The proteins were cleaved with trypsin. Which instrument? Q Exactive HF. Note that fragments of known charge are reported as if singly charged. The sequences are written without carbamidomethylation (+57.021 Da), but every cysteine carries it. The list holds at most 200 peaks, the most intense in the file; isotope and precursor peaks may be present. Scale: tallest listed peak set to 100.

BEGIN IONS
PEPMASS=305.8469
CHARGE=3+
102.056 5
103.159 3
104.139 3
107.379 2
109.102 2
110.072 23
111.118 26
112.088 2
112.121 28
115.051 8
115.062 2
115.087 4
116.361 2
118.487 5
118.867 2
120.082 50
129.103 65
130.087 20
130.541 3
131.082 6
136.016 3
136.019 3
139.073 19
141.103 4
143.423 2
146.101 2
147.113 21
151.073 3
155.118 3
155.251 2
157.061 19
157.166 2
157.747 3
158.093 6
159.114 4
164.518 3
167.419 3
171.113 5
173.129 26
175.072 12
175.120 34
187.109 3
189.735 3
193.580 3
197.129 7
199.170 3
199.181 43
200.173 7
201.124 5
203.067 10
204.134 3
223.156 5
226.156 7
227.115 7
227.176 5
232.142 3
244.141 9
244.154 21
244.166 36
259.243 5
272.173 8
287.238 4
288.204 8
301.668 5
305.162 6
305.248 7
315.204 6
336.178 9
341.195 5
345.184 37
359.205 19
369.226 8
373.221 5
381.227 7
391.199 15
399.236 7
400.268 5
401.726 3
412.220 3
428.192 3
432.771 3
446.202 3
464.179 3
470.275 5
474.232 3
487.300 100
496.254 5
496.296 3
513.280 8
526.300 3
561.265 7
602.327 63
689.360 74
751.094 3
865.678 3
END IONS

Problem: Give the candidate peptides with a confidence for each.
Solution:
- LLSDSRPK: 99%

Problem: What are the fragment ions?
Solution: [(147.113, "y(1)+"), (244.166, "y(2)+"), (400.268, "y(3)+"), (487.300, "y(4)+"), (244.154, "y(4)++"), (602.327, "y(5)+"), (301.668, "y(5)++"), (689.360, "y(6)+"), (345.184, "y(6)++"), (401.726, "y(7)++"), (227.176, "b(2)+"), (129.103, "y(1)-H2O+"), (130.087, "y(1)-NH3+"), (226.156, "y(2)-H2O+"), (470.275, "y(4)-NH3+"), (336.178, "y(6)-H2O++"), (199.181, "a(2)+"), (173.129, "internal-LS-CO"), (175.072, "internal-SD-CO"), (201.124, "internal-LS"), (203.067, "internal-SD"), (244.141, "internal-SR"), (341.195, "internal-SRP"), (446.202, "internal-SDSR"), (112.088, "imm. R-NH3")]